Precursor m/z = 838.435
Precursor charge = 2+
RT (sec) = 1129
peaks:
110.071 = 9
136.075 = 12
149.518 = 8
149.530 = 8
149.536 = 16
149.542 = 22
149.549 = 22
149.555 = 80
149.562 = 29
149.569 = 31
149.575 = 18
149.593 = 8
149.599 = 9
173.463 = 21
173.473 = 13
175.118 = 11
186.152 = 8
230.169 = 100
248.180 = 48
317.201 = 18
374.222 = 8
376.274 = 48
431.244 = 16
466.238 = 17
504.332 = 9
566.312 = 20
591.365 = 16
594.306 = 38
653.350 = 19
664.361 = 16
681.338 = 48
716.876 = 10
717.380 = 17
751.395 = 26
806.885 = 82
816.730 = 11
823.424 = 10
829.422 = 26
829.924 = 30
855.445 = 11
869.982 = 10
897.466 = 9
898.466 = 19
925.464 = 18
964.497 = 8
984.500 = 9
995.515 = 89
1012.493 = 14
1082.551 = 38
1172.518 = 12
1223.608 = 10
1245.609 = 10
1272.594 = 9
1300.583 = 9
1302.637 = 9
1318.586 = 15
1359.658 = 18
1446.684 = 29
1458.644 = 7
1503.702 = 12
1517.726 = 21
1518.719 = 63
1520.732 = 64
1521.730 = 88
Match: (tmt)-SGGYSPFSC(cam)QK(tmt)
Certainty: 0.90
Formula: C68[13C]8H116N16[15N]2O22S
Theoretical neutral mass: 1674.8441 Da
Intensity explained: 43%
Bond coverage: 10 of 10
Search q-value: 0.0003
Protein: DNA primase large subunit (CTHT_0068380, G0SH20)
Residues: 382-392
Organism: Chaetomium thermophilum
Fragment matches: y(1)+ = 376.274, y(2)+ = 504.332, y(3)+ = 664.361, y(4)+ = 751.395, y(5)+ = 898.466, y(6)+ = 995.515, y(7)+ = 1082.551, y(8)+ = 1245.609, y(9)+ = 1302.637, y(10)+ = 1359.658, b(1)+ = 317.201, b(2)+ = 374.222, b(3)+ = 431.244, b(4)+ = 594.306, b(5)+ = 681.338, b(7)+ = 925.464, b(8)+ = 1012.493, b(9)+ = 1172.518, b(10)+ = 1300.583, a(4)+ = 566.312, a(7)+ = 897.466, a(8)+ = 984.500, parent-H2O++ = 829.422, parent-NH3++ = 829.924, immonium Y = 136.075, tag ion = 230.169

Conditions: Derived from Thermochaetoides thermophila. The sample: strain: CGMCC 3.17990; material: mycelium; medium: CCM medium; time: 3 days growth; temperature: 30, 50 and 55 °C mixed in one TMT set; fraction: 18. The protease used was trypsin. Acquisition details: instrument Q Exactive Plus, fragmentation HCD.